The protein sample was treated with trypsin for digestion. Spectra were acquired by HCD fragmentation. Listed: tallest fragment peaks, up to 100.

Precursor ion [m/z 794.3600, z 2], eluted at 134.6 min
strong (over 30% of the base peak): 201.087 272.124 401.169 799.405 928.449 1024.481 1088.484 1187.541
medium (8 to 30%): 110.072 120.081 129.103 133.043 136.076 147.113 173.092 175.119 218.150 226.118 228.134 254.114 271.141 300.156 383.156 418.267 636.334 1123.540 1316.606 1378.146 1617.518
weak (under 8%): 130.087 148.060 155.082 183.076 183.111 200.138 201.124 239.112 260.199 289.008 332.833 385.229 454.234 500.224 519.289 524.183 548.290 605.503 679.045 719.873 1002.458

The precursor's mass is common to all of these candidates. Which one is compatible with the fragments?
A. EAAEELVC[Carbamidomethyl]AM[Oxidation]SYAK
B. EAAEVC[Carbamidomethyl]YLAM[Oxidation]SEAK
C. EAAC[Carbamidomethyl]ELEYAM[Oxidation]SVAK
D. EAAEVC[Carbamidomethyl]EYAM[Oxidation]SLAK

Which one? D, EAAEVC[Carbamidomethyl]EYAM[Oxidation]SLAK.

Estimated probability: 0.90
Fragment assignments:
147.113: y1
218.150: y2
418.267: y4
636.334: y6
799.405: y7
928.449: y8
1088.484: y9
1187.541: y10
1316.606: y11
201.087: b2
272.124: b3
401.169: b4
129.103: y1-H2O
130.087: y1-NH3
200.138: y2-H2O
201.124: y2-NH3
1024.481: y9-CH4SO
1123.540: y10-CH4SO
183.076: b2-H2O
254.114: b3-H2O
383.156: b4-H2O
173.092: a2
300.156: int. AEV
524.183: int. C[Carbamidomethyl]EYA
133.043: imm C(cam)
136.076: imm Y